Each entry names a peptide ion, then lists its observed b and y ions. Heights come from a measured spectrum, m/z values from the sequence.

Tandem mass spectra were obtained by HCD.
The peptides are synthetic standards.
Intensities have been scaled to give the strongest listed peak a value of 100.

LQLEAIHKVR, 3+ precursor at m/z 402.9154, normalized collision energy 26
175.119	6	y(1)
242.150	23	b(2)
270.174	10	y(4)++
274.187	5	y(2)
326.716	4	y(5)++
362.235	21	y(6)++
402.282	13	y(3)
426.756	20	y(7)++
483.298	100	y(8)++
547.327	19	y(9)++
652.425	8	y(5)
723.462	15	y(6)
852.505	10	y(7)

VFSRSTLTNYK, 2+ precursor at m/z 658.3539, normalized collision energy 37
147.113	59	y(1)
247.144	14	b(2)
310.176	58	y(2)
334.176	3	b(3)
424.219	13	y(3)
446.748	2	b(8)++
490.277	10	b(4)
525.267	12	y(4)
535.285	3	y(9)++
577.309	4	b(5)
585.301	2	b(10)++
608.820	5	y(10)++
638.351	3	y(5)
678.357	19	b(6)
739.398	2	y(6)
791.441	30	b(7)
826.430	5	y(7)
892.489	33	b(8)
1006.532	100	b(9)
1069.564	9	y(9)
1169.595	9	b(10)
1216.632	6	y(10)

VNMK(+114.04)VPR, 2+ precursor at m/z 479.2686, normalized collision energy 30
175.119	25	y(1)
214.119	59	b(2)
272.172	66	y(2)
345.159	4	b(3)
371.240	61	y(3)
372.713	51	y(5)++
429.734	23	y(6)++
587.297	5	b(4)
613.378	80	y(4)
686.365	5	b(5)
744.419	100	y(5)
858.461	51	y(6)

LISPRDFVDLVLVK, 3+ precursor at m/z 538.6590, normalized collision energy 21
227.175	13	b(2)
314.207	2	b(3)
650.885	6	y(11)++
686.445	3	y(6)
694.401	100	y(12)++
750.943	10	y(13)++

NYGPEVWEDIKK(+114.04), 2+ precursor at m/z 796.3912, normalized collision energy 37
261.156	51	y(1)
278.114	42	b(2)
335.135	14	b(3)
389.251	100	y(2)
502.335	49	y(3)
617.362	33	y(4)
629.327	4	y(9)++
746.404	31	y(5)
932.484	64	y(6)
1031.552	17	y(7)
1160.595	6	y(8)
1257.647	11	y(9)
1314.669	11	y(10)

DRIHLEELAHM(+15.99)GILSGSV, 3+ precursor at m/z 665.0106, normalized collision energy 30
118.086	36	y(1)
205.118	47	y(2)
261.643	3	b(4)++
262.140	7	y(3)
318.185	4	b(5)++
349.172	7	y(4)
382.706	10	b(6)++
385.219	2	b(3)
447.227	12	b(7)++
462.256	4	y(5)
503.769	8	b(8)++
522.278	11	b(4)
539.288	3	b(9)++
607.817	18	b(10)++
635.362	4	b(5)
681.335	22	b(11)++
709.846	61	b(12)++
764.405	5	b(6)
766.388	100	b(13)++
822.930	63	b(14)++
866.446	12	b(15)++
893.448	7	b(7)
894.957	24	b(16)++
916.456	3	y(9)
938.473	17	b(17)++
1006.532	7	b(8)
1077.569	16	b(9)
1214.628	5	b(10)